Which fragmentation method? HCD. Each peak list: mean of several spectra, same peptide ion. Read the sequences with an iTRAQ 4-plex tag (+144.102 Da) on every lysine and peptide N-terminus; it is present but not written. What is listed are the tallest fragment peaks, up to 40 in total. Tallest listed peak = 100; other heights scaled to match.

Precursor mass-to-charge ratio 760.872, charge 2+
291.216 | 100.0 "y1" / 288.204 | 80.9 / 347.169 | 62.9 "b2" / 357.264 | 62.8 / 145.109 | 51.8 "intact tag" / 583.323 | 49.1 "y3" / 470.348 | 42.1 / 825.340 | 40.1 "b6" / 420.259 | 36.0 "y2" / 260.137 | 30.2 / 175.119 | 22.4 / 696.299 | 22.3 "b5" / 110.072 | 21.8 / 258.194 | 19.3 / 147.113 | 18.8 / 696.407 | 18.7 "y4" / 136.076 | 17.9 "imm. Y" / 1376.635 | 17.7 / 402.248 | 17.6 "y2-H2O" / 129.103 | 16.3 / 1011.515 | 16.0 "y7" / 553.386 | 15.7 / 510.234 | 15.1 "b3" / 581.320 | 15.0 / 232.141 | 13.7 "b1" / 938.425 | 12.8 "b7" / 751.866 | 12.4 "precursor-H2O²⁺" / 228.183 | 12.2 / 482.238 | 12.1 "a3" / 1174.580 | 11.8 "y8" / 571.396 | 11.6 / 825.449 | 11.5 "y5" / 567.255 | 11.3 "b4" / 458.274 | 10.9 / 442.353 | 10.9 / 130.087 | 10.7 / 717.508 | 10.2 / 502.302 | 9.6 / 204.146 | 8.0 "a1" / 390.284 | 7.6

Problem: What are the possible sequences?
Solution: SDYGEEIYEK [firm, 99%]

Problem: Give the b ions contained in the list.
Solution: b1, b2, b3, b4, b5, b6 and b7.

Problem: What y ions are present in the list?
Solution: y1, y2, y3, y4, y5, y7 and y8.